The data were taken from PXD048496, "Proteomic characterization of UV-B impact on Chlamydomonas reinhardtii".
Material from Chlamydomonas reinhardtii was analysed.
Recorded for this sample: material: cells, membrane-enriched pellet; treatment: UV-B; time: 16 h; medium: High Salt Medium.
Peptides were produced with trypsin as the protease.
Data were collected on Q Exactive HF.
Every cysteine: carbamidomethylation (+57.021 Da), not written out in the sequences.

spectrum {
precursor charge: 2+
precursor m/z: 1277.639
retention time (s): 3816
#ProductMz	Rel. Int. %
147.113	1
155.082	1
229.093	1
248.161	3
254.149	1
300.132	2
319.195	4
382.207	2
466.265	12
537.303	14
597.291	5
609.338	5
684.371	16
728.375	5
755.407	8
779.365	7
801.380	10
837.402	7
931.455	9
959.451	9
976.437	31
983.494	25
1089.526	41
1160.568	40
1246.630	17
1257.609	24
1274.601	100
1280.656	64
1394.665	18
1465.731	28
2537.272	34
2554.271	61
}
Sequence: GPVQNLDDHLANPTVNNAFAFATK
Assignment confidence: near certain, 99%
Mods: none | Elemental formula: C113H172N32O36 | Intensity explained: 76% | Bond coverage: 16 of 23 | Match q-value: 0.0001 | Stretches of unproven order: G1-P2, N5-L6, D7-H9, P13-V15
Peaks accounted for: 147.11 = y1; 155.08 = b2; 229.09 = int. NN; 248.16 = y2; 254.15 = b3; 300.13 = int. NNA; 319.20 = y3; 382.21 = b4; 466.27 = y4; 537.30 = y5; 609.34 = b6; 684.37 = y6; 755.41 = y7; 976.44 = b9; 983.49 = y9; 1089.53 = b10; 1160.57 = b11; 1274.60 = b12; 1280.66 = y12; 1465.73 = y14; 2554.27 = prec